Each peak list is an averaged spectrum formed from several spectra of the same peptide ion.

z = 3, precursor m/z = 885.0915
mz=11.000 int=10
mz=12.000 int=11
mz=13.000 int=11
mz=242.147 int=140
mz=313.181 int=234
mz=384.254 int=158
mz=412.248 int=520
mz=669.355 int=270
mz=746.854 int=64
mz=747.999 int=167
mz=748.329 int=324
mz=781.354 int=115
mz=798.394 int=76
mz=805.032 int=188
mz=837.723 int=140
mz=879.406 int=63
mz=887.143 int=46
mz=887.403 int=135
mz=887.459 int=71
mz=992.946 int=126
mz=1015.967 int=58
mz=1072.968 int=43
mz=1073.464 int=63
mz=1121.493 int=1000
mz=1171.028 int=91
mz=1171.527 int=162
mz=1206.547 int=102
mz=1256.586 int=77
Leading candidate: AAVAVPDAEAHEGPSSGTAHEPSAAPAR (confidence 0.90)
PTMs: none
Molecular formula: C111H173N35O41
Calculated mass: 2652.2528 Da
Share of listed intensity explained: 75%
Order not shown by the fragments: D7-E12, G13-H20, P22-R28
Ions assigned: 242.147 b3, 313.181 b4, 384.254 a5, 412.248 b5, 669.355 y7, 746.854 y16^2+, 781.354 y8-NH3, 798.394 y8, 837.723 y26^3+, 879.406 precursor-NH3^3+, 992.946 b21^2+, 1072.968 y22^2+, 1073.464 y22^2+ isotope, 1121.493 y23^2+, 1171.028 y24^2+, 1171.527 y24^2+ isotope, 1206.547 y25^2+

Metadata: Source species: Zea mays. Precursor fragmentation: CID.